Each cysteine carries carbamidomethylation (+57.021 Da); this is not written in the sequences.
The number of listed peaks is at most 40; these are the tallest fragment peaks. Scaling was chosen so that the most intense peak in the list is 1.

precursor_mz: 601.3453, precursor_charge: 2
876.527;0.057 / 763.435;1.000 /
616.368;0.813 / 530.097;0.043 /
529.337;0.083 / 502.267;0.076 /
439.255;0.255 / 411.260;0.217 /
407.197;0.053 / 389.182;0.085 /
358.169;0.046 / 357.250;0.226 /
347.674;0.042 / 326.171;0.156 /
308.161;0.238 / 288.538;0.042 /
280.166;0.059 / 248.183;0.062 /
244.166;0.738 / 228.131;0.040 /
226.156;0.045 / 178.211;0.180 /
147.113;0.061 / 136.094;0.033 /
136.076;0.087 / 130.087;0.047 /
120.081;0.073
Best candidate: (pyro)-QTLLFSATLPK
Conf.: firm
Modifications: cyclisation to pyroglutamate on the N-terminus
Mass error: +0.5 ppm
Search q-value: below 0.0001
Stretches of unproven order: Q1-L3, A7-T8
Peak assignments: 120.081: imm. F, 130.087: y1-17, 147.113: y1, 226.156: y2-18, 244.166: y2, 308.161: b3-18, 326.171: b3, 357.250: y3, 411.260: a4, 439.255: b4, 529.337: y5, 616.368: y6, 763.435: y7, 876.527: y8

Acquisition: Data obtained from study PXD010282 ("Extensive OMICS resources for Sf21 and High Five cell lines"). The study's record names Spodoptera frugiperda and Trichoplusia ni. Recorded for this sample: strain: High Five; material: cells; extract: tryptic peptides, high pH reversed-phase prefractionated; method: MaxQuant Andromeda peak list, HCD FTMS. The protein sample was treated with trypsin for digestion. Note that fragments of known charge are reported as if singly charged.